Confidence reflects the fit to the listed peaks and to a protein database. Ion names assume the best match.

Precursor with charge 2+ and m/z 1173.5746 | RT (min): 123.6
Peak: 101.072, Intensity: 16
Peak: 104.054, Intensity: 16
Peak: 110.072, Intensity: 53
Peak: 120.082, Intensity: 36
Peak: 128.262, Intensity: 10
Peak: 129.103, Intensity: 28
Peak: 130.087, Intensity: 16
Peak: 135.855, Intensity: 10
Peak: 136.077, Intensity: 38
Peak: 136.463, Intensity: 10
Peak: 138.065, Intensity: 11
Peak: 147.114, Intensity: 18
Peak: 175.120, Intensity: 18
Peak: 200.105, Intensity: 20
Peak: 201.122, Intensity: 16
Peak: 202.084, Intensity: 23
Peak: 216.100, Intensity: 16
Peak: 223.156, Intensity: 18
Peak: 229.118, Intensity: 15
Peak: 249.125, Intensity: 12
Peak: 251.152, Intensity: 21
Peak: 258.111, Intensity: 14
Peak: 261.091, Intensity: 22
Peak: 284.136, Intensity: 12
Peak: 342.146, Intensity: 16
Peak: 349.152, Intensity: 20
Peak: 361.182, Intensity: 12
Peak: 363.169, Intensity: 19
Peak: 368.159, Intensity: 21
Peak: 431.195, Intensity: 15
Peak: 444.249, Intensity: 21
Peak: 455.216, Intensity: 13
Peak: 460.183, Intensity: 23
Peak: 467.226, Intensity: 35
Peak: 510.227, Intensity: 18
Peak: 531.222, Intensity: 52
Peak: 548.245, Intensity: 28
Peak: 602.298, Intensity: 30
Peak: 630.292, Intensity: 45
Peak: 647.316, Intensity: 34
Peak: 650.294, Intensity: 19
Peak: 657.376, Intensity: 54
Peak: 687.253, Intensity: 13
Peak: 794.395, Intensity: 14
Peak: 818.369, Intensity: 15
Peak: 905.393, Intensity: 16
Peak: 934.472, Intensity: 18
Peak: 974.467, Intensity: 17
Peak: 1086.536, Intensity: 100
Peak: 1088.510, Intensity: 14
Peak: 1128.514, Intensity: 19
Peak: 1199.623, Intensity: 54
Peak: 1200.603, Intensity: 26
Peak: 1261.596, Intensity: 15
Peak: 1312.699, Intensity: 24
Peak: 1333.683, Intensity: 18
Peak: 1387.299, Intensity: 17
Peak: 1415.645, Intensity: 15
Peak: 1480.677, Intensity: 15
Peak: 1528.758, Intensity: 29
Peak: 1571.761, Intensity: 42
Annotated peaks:
- 147.114: y1
- 1086.536: y9
- 1199.623: y10
- 1312.699: y11
- 1528.758: y13
- 202.084: b2
- 818.369: b8
- 905.393: b9
- 129.103: y1-H2O
- 130.087: y1-NH3
- 342.146: b4-H2O
- 687.253: b7-H2O
- 455.216: internal PEEV
- 101.072: immonium Q
Peptide call: SNASETDLSEILPEEVEEQVK
Estimated probability: 0.90
Runners-up: -
Modifications: none; Elemental formula: C98H160N24O42; Calculated mass: 2345.1122 Da; Cleavages seen: 7 of 20; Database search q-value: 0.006; Protein match: Nucleolar protein 58 (NOP58, Q59S06); Species: Candida albicans; Neutral mass: 2345.135 Da; Order taken from the database: S1-N2, A3-L8, P13-V20

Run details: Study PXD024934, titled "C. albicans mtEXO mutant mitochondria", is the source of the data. Sample species: Candida albicans. Experimental condition: material: isolated mitochondria; extract: FASP trypsin digest. The digestion used trypsin. Setup: LTQ Orbitrap Elite, HCD.